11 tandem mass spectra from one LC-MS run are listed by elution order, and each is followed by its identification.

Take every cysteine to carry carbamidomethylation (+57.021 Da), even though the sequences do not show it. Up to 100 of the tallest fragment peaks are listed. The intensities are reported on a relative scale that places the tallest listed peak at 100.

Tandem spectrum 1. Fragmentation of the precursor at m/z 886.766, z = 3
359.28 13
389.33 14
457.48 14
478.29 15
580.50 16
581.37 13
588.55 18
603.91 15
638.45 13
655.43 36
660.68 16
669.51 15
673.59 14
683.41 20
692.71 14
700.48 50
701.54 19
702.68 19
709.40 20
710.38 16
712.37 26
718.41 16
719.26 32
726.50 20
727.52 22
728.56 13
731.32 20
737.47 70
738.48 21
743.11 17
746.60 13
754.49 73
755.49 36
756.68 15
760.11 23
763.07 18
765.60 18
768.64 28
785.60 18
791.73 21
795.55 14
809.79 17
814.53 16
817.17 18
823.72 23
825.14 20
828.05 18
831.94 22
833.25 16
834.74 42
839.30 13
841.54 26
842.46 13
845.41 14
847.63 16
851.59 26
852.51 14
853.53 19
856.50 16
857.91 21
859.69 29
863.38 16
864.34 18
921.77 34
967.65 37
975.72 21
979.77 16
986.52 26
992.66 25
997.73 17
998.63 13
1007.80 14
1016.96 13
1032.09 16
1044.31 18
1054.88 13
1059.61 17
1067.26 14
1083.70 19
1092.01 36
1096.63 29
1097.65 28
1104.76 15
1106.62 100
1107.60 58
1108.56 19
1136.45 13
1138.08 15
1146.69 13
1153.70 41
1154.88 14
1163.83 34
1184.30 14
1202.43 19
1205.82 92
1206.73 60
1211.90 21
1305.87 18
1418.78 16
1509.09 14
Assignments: 389.33: y3+, 655.43: b5+, 700.48: y6+, 701.54: y6+ isotope, 726.50: a6+, 727.52: b12++, 737.47: b6-NH3+, 738.48: b6-NH3+ isotope, 754.49: b6+, 755.49: b6+ isotope, 825.14: b14-H2O++, 863.38: y7+, 992.66: y8+, 1067.26: b18++, 1083.70: a9+, 1106.62: y9+, 1107.60: y9+ isotope, 1205.82: y10+, 1206.73: y10+ isotope, 1418.78: y12+
Top hit: QRQNQVKDNENVVNEYSSHLEK
Assignment confidence: 99%
PTMs: none
Elemental formula: C110H176N36O41
Matched intensity: 34%
Backbone bonds with an ion: 10 of 21

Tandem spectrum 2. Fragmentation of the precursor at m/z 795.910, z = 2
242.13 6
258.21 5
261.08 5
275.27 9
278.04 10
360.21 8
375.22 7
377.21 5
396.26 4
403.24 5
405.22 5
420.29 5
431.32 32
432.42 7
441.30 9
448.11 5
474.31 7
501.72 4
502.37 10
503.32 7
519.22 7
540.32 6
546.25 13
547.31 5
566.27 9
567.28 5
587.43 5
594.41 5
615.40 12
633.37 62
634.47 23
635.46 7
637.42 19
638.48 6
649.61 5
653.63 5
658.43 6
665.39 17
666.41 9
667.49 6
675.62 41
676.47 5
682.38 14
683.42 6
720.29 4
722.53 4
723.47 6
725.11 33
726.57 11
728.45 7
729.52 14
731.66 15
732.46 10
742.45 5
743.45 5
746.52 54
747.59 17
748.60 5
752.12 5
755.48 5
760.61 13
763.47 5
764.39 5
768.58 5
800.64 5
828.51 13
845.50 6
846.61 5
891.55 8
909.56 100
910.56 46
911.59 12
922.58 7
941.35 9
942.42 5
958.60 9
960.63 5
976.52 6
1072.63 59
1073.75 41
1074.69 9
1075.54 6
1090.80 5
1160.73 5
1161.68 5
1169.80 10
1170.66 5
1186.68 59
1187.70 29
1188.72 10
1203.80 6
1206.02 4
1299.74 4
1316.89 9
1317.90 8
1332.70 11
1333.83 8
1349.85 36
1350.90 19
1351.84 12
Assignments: 242.13: b3+, 258.21: y2-NH3+, 275.27: y2+, 377.21: a4+, 405.22: b4+, 431.32: y4+, 432.42: y4+ isotope, 502.37: b5-NH3+, 519.22: b5+, 546.25: y5+, 547.31: y5+ isotope, 615.40: y6-H2O+, 633.37: y6+, 634.47: y6+ isotope, 665.39: b6-NH3+, 666.41: b6-NH3+ isotope, 675.62: y11++, 682.38: b6+, 683.42: b6+ isotope, 725.11: y12++, 728.45: y7-H2O+, 729.52: y7-NH3+, 746.52: y7+, 747.59: y7+ isotope, 760.61: y13++, 845.50: b7+, 891.55: y8-H2O+, 909.56: y8+, 910.56: y8+ isotope, 958.60: b8+, 1072.63: y9+, 1073.75: y9+ isotope, 1186.68: y10+, 1187.70: y10+ isotope, 1299.74: b12-NH3+, 1332.70: y11-NH3+, 1333.83: y11-NH3+ isotope, 1349.85: y11+, 1350.90: y11+ isotope
Top hit: AAVYNYYISDGVKK
Assignment confidence: 99%
PTMs: none
Elemental formula: C74H111N17O22
Matched intensity: 68%
Backbone bonds with an ion: 11 of 13
Protein: Uncharacterized protein (LOC114114921, A0AC11BZ43)
Taxon: Ovis aries

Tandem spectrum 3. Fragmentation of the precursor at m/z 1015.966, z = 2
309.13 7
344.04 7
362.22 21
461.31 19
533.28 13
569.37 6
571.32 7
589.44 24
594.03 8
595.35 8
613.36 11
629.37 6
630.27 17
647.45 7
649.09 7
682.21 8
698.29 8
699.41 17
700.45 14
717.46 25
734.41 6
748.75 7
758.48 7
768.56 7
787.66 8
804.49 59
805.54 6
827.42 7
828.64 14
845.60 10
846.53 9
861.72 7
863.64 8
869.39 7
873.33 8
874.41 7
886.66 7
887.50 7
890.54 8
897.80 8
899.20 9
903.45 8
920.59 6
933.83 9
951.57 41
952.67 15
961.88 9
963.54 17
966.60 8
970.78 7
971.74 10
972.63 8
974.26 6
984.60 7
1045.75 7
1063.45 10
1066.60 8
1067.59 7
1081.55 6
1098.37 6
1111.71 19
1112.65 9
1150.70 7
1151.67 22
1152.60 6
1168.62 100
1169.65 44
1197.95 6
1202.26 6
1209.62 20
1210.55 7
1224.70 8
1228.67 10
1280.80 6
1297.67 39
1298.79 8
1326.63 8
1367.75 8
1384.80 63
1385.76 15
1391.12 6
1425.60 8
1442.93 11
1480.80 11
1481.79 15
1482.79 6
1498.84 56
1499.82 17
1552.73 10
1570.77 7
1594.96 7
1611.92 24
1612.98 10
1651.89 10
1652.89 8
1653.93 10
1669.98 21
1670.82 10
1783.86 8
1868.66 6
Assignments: 362.22: y3+, 461.31: y4+, 533.28: b5+, 571.32: y5-H2O+, 589.44: y5+, 629.37: b6-H2O+, 630.27: b6-NH3+, 647.45: b6+, 699.41: y6-H2O+, 717.46: y6+, 734.41: b7+, 804.49: y7+, 805.54: y7+ isotope, 845.60: b8-H2O+, 899.20: y16++, 903.45: b9-NH3+, 920.59: b9+, 951.57: y8+, 952.67: y8+ isotope, 1063.45: b10-NH3+, 1111.71: y9+, 1112.65: y9+ isotope, 1150.70: y10-H2O+, 1151.67: y10-NH3+, 1152.60: y10-NH3+ isotope, 1168.62: y10+, 1169.65: y10+ isotope, 1209.62: b11-H2O+, 1297.67: y11+, 1298.79: y11+ isotope, 1367.75: y12-NH3+, 1384.80: y12+, 1385.76: y12+ isotope, 1425.60: b13-NH3+, 1480.80: y13-H2O+, 1481.79: y13-NH3+, 1482.79: y13-NH3+ isotope, 1498.84: y13+, 1499.82: y13+ isotope, 1552.73: b14-H2O+, 1570.77: b14+, 1611.92: y14+, 1612.98: y14+ isotope, 1651.89: b15-H2O+, 1652.89: b15-H2O+ isotope, 1783.86: b16+
Top hit: FSGQLNSEGCFSQQVNTK
Assignment confidence: 99%
PTMs: only the fixed ones
Elemental formula: C85H131N25O31S
Matched intensity: 66%
Backbone bonds with an ion: 14 of 17

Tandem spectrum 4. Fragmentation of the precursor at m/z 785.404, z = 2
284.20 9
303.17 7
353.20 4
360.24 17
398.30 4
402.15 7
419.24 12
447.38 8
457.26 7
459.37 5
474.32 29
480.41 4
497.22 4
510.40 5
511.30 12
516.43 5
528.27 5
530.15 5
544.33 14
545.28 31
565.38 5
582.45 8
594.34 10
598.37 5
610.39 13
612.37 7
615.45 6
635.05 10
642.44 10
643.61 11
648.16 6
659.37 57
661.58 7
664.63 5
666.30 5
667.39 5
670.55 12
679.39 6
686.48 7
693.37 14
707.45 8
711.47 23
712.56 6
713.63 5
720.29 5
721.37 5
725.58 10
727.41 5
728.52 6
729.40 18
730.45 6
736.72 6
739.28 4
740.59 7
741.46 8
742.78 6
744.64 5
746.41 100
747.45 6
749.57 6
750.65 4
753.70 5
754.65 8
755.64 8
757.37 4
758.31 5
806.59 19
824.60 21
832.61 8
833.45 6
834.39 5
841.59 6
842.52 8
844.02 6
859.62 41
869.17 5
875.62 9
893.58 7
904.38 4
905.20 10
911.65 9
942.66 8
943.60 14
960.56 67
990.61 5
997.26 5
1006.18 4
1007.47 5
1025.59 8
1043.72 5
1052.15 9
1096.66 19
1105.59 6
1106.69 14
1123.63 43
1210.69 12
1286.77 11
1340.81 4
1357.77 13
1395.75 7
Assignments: 284.20: b3+, 303.17: y2+, 360.24: y3+, 419.24: a4+, 447.38: b4+, 457.26: y4-NH3+, 474.32: y4+, 545.28: y5+, 582.45: a5+, 610.39: b5+, 635.05: y11-H2O++, 642.44: y6-NH3+, 659.37: y6+, 670.55: y12-H2O++, 679.39: y12++, 693.37: b6-H2O+, 711.47: b6+, 712.56: b6+ isotope, 728.52: y7-H2O+, 746.41: y7+, 747.45: y7+ isotope, 806.59: b7-H2O+, 824.60: b7+, 841.59: y8-H2O+, 842.52: y8-NH3+, 859.62: y8+, 893.58: b8-H2O+, 911.65: b8+, 943.60: y9-NH3+, 960.56: y9+, 1025.59: b9+, 1096.66: b10+, 1105.59: y10-H2O+, 1106.69: y10-NH3+, 1123.63: y10+, 1210.69: b11+, 1286.77: y11+, 1357.77: y12+, 1395.75: b13+
Top hit: LVAYYTLSNANGQR
Assignment confidence: 99%
PTMs: none
Elemental formula: C69H108N20O22
Matched intensity: 65%
Backbone bonds with an ion: 12 of 13

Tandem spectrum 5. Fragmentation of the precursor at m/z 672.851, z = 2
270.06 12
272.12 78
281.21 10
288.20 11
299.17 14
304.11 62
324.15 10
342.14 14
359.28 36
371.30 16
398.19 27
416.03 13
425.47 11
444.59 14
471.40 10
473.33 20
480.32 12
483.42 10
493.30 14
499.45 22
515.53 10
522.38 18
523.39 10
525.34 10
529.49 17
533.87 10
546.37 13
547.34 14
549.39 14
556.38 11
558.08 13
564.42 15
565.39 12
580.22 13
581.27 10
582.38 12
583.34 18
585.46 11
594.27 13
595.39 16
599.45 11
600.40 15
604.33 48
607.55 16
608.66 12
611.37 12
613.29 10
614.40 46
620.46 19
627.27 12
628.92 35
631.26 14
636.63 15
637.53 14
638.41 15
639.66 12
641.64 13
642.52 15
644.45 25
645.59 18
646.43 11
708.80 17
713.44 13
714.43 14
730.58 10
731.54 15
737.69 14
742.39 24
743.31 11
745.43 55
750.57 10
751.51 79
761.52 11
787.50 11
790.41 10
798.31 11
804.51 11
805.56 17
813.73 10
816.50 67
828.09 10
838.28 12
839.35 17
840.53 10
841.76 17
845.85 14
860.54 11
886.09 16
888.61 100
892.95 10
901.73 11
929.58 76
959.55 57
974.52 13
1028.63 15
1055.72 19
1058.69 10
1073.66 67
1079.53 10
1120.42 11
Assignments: 272.12: y2+, 299.17: b3-H2O+, 371.30: y3+, 398.19: b4-H2O+, 499.45: y4+, 529.49: b5+, 582.38: b6-H2O+, 583.34: b6-NH3+, 600.40: b6+, 614.40: y5+, 713.44: b7-H2O+, 714.43: b7-NH3+, 731.54: b7+, 745.43: y6+, 816.50: y7+, 929.58: y8+, 974.52: b9+, 1028.63: y9+, 1073.66: b10+
Top hit: NTTVLAMDQVPR
Assignment confidence: 99%
PTMs: none
Elemental formula: C56H97N17O19S
Matched intensity: 30%
Backbone bonds with an ion: 8 of 11

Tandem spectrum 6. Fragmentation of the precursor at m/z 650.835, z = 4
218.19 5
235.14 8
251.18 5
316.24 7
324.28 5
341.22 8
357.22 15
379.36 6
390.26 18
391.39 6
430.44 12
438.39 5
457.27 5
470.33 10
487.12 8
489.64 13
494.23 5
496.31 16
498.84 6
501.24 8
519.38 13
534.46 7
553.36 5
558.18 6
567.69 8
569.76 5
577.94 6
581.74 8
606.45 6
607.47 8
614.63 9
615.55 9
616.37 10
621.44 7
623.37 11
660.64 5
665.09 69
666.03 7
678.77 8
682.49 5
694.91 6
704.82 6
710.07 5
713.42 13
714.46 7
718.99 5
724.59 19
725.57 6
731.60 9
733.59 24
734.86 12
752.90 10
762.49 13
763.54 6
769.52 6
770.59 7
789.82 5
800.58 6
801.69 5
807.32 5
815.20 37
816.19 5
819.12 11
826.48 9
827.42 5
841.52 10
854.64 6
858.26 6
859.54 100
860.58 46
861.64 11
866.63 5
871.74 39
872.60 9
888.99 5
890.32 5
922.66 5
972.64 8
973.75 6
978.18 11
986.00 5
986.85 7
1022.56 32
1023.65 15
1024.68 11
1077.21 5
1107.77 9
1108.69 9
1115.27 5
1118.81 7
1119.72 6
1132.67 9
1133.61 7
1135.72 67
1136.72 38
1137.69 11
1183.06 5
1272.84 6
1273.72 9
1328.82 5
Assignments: 218.19: y2+, 324.28: y6++, 390.26: y4+, 391.39: y4+ isotope, 430.44: b7++ or y8++, 489.64: y13+++, 496.31: b4+, 519.38: y5+, 607.47: y11-H2O++, 616.37: y11++, 665.09: y12++, 713.42: b6-NH3+, 714.46: b6-NH3+ isotope, 724.59: y13-H2O++, 733.59: y13++, 734.86: b12++, 762.49: y7+, 763.54: y7+ isotope, 815.20: b13++, 819.12: b21+++, 841.52: b7-H2O+ or y8-H2O+, 859.54: y8+ or b7+, 871.74: y15++ or b14++, 972.64: y9+, 973.75: y9+ isotope, 1022.56: b8+, 1023.65: b8+ isotope, 1108.69: y19-H2O++, 1132.67: y10+, 1133.61: y10+ isotope, 1135.72: b9+, 1136.72: b9+ isotope, 1272.84: b10+, 1328.82: y12+
Top hit: RPIEFSEYIHPVCLPDKETAAK
Assignment confidence: 99%
PTMs: only the fixed ones
Elemental formula: C117H182N30O35S
Matched intensity: 57%
Backbone bonds with an ion: 13 of 21

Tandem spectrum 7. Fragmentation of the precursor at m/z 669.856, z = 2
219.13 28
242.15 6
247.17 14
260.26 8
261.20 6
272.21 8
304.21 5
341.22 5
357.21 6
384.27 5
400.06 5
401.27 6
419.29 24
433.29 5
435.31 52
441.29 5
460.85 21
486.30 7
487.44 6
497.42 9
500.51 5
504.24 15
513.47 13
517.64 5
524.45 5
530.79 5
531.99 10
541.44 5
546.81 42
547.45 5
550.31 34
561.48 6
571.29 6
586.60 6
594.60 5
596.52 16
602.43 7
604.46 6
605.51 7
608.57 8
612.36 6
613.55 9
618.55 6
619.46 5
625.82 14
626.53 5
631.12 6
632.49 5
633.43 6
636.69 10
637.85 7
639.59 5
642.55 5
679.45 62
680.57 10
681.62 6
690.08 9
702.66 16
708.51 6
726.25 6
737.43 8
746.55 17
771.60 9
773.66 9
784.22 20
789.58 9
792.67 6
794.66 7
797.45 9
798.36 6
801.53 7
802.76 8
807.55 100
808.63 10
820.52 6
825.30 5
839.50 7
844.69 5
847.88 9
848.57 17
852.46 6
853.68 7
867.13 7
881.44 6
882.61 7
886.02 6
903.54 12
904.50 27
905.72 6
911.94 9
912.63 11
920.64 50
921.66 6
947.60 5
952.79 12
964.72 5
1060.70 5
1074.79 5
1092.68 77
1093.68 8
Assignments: 219.13: a2+, 247.17: b2+, 304.21: b3+, 401.27: b4-H2O+, 419.29: b4+, 435.31: y3+, 460.85: y7++, 546.81: y9++, 550.31: y4+, 596.52: y10++, 632.49: a6+, 679.45: y5+, 680.57: y5+ isotope, 789.58: b7+, 807.55: y6+, 808.63: y6+ isotope, 903.54: y7-NH3+, 904.50: b8+, 920.64: y7+, 921.66: y7+ isotope, 1092.68: y9+, 1093.68: y9+ isotope
Top hit: FVGDIKEDLFR
Assignment confidence: 99%
PTMs: none
Elemental formula: C62H95N15O18
Matched intensity: 52%
Backbone bonds with an ion: 8 of 10

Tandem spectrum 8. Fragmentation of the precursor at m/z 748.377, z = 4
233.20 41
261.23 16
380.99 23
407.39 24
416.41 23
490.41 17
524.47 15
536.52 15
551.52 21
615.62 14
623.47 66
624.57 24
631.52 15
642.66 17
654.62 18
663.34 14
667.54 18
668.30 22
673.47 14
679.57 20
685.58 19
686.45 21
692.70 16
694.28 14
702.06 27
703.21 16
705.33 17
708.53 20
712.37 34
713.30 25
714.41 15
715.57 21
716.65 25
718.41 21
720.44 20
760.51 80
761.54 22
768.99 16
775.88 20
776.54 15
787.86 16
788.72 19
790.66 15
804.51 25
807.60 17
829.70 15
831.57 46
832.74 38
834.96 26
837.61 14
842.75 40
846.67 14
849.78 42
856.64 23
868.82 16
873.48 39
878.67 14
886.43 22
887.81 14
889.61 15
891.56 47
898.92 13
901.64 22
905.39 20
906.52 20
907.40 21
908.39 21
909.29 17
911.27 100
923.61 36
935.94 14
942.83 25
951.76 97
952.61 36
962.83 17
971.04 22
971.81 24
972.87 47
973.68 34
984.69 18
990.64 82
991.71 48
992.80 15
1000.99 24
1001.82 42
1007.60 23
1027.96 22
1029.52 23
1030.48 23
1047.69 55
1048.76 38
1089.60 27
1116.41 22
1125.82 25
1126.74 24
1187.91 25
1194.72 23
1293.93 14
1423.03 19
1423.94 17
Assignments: 233.20: a2+, 261.23: b2+, 380.99: y6++, 407.39: y3+, 416.41: y7++, 490.41: b4+, 536.52: y4+ or b10-H2O++, 623.47: y5+, 624.57: y5+ isotope, 654.62: y11++, 760.51: y6+, 761.54: y6+ isotope, 804.51: b7+, 831.57: y7+, 842.75: b15++, 849.78: y14++, 891.56: b8+, 911.27: b24+++ or y24+++, 951.76: y16++, 972.87: b17++, 990.64: b9+, 991.71: b9+ isotope, 1047.69: y9+, 1048.76: y9+ isotope, 1089.60: b10+, 1116.41: b20++, 1194.72: y10+, 1423.03: b25++
Top hit: FINDKDASVVGFFKDLFSEAHSEFLK
Assignment confidence: 99%
PTMs: none
Elemental formula: C140H204N32O41
Matched intensity: 43%
Backbone bonds with an ion: 15 of 25

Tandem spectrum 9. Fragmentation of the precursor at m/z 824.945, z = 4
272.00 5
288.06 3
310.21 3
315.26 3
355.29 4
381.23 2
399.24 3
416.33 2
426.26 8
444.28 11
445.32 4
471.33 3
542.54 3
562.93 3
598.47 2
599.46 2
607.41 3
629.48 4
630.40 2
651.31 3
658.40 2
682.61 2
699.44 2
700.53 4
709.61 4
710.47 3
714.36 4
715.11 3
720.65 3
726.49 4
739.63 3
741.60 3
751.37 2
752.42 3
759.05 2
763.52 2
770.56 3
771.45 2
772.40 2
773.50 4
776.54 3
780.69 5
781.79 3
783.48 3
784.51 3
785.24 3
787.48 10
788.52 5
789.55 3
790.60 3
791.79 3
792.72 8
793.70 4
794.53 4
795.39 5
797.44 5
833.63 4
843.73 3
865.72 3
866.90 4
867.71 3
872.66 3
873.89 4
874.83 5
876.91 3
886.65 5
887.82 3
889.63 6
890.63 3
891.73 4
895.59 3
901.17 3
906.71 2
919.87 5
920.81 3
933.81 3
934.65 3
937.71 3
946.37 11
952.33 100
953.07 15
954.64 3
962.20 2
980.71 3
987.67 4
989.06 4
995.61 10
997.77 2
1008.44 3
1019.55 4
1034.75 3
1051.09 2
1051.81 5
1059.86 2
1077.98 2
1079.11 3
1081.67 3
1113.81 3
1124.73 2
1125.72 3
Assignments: 426.26: b5-H2O+, 444.28: b5+, 445.32: b5+ isotope, 471.33: y5+, 598.47: b7+, 629.48: y7+, 699.44: b8+, 700.53: y8+, 787.48: y9+, 788.52: y9+ isotope, 952.33: y29+++, 954.64: b11+, 987.67: y11+, 1124.73: y12+
Top hit: ATAAEPGTASPADLLRPVLDILHTVSASAGAAPR
Assignment confidence: 99%
PTMs: none
Elemental formula: C143H238N42O47
Matched intensity: 34%
Backbone bonds with an ion: 10 of 33

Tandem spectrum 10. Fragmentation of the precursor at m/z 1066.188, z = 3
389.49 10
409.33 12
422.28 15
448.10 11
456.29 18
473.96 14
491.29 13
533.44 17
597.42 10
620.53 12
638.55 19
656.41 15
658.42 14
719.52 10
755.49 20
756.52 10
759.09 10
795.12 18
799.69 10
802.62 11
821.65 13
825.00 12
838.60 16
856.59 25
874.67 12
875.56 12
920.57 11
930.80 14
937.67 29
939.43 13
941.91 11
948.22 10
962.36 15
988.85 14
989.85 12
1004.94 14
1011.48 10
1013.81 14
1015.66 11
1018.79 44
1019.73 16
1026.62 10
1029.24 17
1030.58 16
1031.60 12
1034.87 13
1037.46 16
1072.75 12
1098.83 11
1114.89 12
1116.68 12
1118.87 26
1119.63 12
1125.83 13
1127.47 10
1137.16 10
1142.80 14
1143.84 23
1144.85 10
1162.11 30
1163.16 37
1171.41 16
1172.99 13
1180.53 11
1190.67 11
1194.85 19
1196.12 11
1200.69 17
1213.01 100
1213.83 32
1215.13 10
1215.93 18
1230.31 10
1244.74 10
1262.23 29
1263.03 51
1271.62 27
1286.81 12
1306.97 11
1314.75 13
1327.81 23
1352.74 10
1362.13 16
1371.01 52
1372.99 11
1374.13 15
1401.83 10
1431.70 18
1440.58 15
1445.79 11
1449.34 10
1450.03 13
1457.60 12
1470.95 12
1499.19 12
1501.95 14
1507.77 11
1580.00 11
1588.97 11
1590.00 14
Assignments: 456.29: y4-H2O+, 755.49: b15++ or b8-H2O+, 1018.79: y18++, 1118.87: y20++, 1162.11: y21++, 1190.67: b23++, 1213.01: y22++, 1262.23: y23++, 1362.13: b26++, 1449.34: y27++, 1501.95: y13+, 1588.97: y14+
Top hit: EGIGTSEVTSTVYNAVSEGTHFLETIETPK
Assignment confidence: 90%
PTMs: none
Elemental formula: C139H218N34O52
Matched intensity: 20%
Backbone bonds with an ion: 10 of 29

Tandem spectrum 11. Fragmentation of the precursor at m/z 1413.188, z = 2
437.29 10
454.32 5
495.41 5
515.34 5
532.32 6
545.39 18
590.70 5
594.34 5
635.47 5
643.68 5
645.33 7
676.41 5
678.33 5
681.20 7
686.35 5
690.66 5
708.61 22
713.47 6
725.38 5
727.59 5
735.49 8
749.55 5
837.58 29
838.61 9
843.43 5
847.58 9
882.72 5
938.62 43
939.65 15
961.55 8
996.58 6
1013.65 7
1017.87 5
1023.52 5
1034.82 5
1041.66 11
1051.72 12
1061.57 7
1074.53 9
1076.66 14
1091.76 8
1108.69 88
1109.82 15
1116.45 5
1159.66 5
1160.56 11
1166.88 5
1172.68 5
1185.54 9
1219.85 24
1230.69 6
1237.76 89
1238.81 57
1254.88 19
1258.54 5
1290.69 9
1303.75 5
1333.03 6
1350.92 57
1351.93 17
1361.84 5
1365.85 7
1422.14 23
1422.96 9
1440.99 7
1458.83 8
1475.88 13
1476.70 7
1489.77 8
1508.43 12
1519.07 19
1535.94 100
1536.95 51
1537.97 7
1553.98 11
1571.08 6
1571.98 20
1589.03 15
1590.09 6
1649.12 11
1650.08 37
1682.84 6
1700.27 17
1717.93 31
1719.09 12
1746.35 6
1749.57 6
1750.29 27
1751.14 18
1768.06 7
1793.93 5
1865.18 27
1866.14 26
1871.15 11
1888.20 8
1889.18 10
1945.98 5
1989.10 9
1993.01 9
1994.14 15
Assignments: 454.32: a5+, 545.39: y5+, 645.33: b6+, 690.66: y6-H2O+, 708.61: y6+, 837.58: y7+, 838.61: y7+ isotope, 938.62: y8+, 939.65: y8+ isotope, 961.55: b9+, 1034.82: y9-NH3+, 1051.72: y9+, 1076.66: b10+, 1108.69: y10+, 1109.82: y10+ isotope, 1159.66: b11-H2O+, 1160.56: b11-NH3+, 1172.68: y21++, 1219.85: y11-H2O+, 1237.76: y11+, 1238.81: y11+ isotope, 1290.69: b12+, 1350.92: y12+, 1351.93: y12+ isotope, 1422.14: y13+, 1422.96: y13+ isotope, 1458.83: b14-NH3+, 1475.88: b14+, 1476.70: b14+ isotope, 1535.94: y14+, 1536.95: y14+ isotope, 1571.98: b15-NH3+, 1589.03: b15+, 1590.09: b15+ isotope, 1649.12: y15+, 1717.93: b16+, 1719.09: b16+ isotope, 1750.29: y16+, 1751.14: y16+ isotope, 1865.18: y17+, 1866.14: y17+ isotope, 1888.20: b18+, 1889.18: b18+ isotope, 1989.10: b19+, 1993.01: y18+
Top hit: YGGGFYSTQDTINAIEGLTEYSLLGR
Assignment confidence: 99%
PTMs: none
Elemental formula: C126H189N31O43
Matched intensity: 70%
Backbone bonds with an ion: 16 of 25

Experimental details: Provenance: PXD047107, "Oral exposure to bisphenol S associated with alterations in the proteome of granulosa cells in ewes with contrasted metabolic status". organism=Ovis aries. Granulosa cells lysed in SDS buffer; 50 µg protein run on SDS-PAGE, cut into 4 strips, in-gel reduced, alkylated, trypsin digested, C18 cleaned; nanoLC (C18, 90 min gradient) on LTQ Orbitrap Velos Pro, positive DDA top-20 CID. Experimental condition: strain: Ile-de-France; material: granulosa cells from preovulatory follicles; fraction: gel band 1. Digestion of the proteins employed trypsin. Instrument used: LTQ Orbitrap Velos. Low-resolution MS/MS; allow 0.5 m/z on fragment masses.